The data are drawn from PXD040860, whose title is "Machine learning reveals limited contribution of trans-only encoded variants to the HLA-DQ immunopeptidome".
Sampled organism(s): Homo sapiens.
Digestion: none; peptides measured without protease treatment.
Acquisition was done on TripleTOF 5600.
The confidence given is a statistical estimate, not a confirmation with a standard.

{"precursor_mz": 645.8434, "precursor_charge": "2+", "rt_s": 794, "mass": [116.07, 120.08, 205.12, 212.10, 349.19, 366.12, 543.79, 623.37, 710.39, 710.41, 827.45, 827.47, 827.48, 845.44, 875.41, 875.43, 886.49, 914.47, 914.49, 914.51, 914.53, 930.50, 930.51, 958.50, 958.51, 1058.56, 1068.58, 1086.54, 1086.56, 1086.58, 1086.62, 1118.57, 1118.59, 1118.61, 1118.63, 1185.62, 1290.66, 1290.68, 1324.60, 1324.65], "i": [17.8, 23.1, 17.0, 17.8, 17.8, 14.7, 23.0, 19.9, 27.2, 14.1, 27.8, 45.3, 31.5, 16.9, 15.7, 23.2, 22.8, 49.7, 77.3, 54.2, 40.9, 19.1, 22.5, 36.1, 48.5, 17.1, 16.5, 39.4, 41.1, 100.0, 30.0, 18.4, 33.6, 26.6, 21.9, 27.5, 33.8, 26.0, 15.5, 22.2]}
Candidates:
1. ATGFSPRQIQVS [99%]
Modifications: none; Molecular formula: C56H91N17O18; Explained intensity: 43%; Cleavages seen: 7 of 11; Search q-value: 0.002; From protein: Immunoglobulin heavy constant mu (IGHM, P01871); Precursor neutral mass: 1289.672 Da
What each peak is:
205.12 → y2
827.47 → y7
914.51 → y8
1118.59 → y10
845.44 → b8
958.51 → b9
1086.58 → b10
543.79 → b10 2+
1185.62 → b11
212.10 → b3-H2O
1068.58 → b10-H2O
930.51 → a9
1058.56 → a10
1290.68 → p
623.37 → internal PRQIQ
120.08 → imm(F)